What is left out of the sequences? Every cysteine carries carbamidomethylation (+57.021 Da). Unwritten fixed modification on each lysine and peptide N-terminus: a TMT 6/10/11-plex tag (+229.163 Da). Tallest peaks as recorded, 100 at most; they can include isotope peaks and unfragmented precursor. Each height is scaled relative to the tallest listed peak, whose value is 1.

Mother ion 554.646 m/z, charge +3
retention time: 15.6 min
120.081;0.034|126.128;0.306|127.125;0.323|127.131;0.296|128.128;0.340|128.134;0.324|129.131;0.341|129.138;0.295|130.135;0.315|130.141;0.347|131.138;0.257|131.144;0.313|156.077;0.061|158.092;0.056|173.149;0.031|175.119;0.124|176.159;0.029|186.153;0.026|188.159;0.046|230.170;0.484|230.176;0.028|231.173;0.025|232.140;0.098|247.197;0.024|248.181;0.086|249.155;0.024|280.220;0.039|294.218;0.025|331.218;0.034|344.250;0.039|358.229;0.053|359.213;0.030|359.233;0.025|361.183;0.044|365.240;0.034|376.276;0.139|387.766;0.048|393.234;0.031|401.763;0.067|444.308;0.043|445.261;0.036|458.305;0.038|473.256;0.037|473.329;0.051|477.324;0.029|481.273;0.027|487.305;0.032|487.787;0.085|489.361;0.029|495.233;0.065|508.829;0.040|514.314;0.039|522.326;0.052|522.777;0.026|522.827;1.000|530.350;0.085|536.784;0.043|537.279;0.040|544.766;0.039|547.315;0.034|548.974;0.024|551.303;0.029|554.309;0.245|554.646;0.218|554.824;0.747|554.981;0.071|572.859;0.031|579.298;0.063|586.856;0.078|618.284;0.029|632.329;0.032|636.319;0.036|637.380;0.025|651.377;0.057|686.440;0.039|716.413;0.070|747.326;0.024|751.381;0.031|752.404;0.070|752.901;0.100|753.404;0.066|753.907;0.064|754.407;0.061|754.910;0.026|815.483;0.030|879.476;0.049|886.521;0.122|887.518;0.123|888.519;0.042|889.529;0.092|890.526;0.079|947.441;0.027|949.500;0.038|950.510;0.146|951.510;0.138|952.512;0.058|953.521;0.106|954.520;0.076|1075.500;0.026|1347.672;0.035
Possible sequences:
1. KQSLEQEEGR (almost certain)
PTMs: only the fixed ones | Calculated mass: 1660.9150 Da | Bonds covered: 9 of 9 | Measured neutral mass: 1660.916 Da
Annotated peaks: 126.128 reporter | 127.125 reporter | 127.131 reporter | 128.128 reporter | 128.134 reporter | 129.131 reporter | 129.138 reporter | 130.135 reporter | 130.141 reporter | 131.138 reporter | 131.144 reporter | 158.092 y(1)-NH3 | 175.119 y(1) | 230.170 intact tag | 231.173 intact tag 13C | 232.140 y(2) | 294.218 b(1)²⁺ | 361.183 y(3) | 401.763 b(3)²⁺ | 458.305 b(4)²⁺ | 514.314 b(5)-NH3²⁺ | 522.827 b(5)²⁺ | 548.974 p-NH3³⁺ | 554.646 p³⁺ | 554.981 p³⁺ 13C | 586.856 b(6)²⁺ | 618.284 y(5) | 651.377 b(7)²⁺ | 747.326 y(6) | 947.441 y(8) | 1075.500 y(9)

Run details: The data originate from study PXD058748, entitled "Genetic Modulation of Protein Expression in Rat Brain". The sample originates from Rattus norvegicus. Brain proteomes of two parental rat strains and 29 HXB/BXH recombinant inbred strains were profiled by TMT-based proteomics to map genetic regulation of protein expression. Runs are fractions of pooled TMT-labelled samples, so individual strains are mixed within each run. Sample details: material: whole brain. Digestion enzyme: trypsin. The instrument in this experiment was Orbitrap Fusion; ions were fragmented by HCD.